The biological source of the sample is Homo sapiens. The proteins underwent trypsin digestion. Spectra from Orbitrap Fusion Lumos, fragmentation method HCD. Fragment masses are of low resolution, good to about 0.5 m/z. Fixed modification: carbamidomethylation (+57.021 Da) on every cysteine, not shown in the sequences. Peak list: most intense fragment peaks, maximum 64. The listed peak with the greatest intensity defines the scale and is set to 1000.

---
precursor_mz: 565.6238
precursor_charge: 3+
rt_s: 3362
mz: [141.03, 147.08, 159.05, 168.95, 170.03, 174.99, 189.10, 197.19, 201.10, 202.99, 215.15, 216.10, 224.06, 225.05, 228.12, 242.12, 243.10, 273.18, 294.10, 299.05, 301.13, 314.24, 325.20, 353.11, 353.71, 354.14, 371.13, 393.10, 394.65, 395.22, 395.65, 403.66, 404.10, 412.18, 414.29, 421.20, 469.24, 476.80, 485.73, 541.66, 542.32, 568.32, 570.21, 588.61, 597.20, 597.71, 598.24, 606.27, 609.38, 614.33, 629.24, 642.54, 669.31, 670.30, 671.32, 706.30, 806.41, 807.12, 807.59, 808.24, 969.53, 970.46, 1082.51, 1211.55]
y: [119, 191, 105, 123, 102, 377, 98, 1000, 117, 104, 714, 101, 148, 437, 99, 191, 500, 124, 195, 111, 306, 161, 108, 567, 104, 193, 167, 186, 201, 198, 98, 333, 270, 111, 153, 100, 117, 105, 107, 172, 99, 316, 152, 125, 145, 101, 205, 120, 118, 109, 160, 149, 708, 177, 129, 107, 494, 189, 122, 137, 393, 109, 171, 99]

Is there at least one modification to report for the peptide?
Nope.

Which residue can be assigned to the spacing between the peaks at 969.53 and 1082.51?
That is a gap of 112.98, so it matches leucine or isoleucine (L/I) (residue mass 113.08).

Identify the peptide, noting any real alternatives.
{"ELQLELYHTVMYR": 0.99}

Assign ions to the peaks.
y1 at 174.99; y3 at 469.24; y4 at 568.32; y5 at 669.31; y6 at 806.41; y6²⁺ at 403.66; y7 at 969.53; y7²⁺ at 485.73; y8 at 1082.51; y8²⁺ at 541.66; y9 at 1211.55; y9²⁺ at 606.27; b2 at 243.10; b3 at 371.13; b2-H2O at 225.05; b3-H2O at 353.11; a2 at 215.15; y5 iso1 at 670.30; y7 iso1 at 970.46

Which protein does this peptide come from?
Chromodomain-helicase-DNA-binding protein 5 (CHD5, Q8TDI0), residues 528 to 540.